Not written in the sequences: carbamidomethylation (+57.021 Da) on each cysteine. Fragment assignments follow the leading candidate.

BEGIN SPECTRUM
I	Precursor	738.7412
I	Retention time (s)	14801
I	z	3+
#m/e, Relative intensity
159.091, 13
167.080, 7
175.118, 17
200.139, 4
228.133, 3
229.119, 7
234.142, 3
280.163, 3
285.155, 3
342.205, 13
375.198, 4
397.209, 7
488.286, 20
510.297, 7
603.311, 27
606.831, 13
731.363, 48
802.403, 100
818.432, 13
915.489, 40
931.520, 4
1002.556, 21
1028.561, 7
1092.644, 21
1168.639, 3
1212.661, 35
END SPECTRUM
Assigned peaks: 175.118: y1 | 375.198: y3 | 488.286: y4 | 603.311: y5 | 731.363: y6 | 802.403: y7 | 915.489: y8 | 1028.561: y9 | 1212.661: y11 | 606.831: y11^2 | 818.432: b9 | 931.520: b10 | 1002.556: b11 | 1168.639: b13-H2O | 228.133: internal-GGL | 229.119: internal-DL
Best match: LSGGLLGGYLAPSLLAQDLAER - 0.99
Molecular formula: C99H164N26O31
Calculated mass: 2213.2056 Da
Mass error: -1.7 ppm
Explained intensity: 81%
Bonds covered: 11 of 21
Protein match: Cytochrome c family protein (PP_4232, Q88F66)
Taxon: Pseudomonas putida
Neutral mass: 2213.202 Da

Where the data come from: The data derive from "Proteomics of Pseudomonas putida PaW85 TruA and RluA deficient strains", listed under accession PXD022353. Source organism: Pseudomonas putida KT2440. Sample details: strain: PaW85 (KT2440 isogenic); material: whole cells; genotype: rluA deletion; medium: M9 glucose + casamino acids; time: mid-log phase. Enzyme: trypsin. The measurements were made on LTQ Orbitrap XL.